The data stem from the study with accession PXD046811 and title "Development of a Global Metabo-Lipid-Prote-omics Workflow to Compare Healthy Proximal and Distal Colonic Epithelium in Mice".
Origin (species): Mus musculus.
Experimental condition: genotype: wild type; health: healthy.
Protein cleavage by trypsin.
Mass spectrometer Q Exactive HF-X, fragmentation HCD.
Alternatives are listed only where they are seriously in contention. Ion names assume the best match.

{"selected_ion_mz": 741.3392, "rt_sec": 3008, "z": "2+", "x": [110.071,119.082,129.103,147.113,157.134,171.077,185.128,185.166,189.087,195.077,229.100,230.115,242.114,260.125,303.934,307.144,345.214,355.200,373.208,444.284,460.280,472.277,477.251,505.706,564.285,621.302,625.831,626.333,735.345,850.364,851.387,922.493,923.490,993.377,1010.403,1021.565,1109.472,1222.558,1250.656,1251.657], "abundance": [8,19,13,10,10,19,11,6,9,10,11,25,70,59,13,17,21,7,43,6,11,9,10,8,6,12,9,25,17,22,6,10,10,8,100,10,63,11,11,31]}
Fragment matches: {"129.10": "y(1)-18", "147.11": "y(1)", "157.13": "int AL-28", "171.08": "b(2)-18", "185.13": "int AL", "189.09": "b(2)", "242.11": "b(3)-18", "260.13": "b(3)", "307.14": "y(2)", "345.21": "a(4)", "355.20": "b(4)-18", "373.21": "b(4)", "444.28": "a(5)", "472.28": "b(5)", "477.25": "y(4)", "505.71": "y(9)^2", "564.29": "y(5)", "621.30": "y(6)", "735.35": "y(7)", "850.36": "y(8)", "993.38": "y(9)-17", "1010.40": "y(9)", "1109.47": "y(10)", "1222.56": "y(11)"}
Interpretation: STALVC(cam)DNGSGLC(cam)K
Conf.: secure, 99%
Calculated mass: 1480.6650 Da
Precursor error: -0.8 ppm
Matched intensity: 72%
Bonds covered: 11 of 13
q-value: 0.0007
Measured neutral mass: 1480.664 Da
Specificity: one end was not made by the enzyme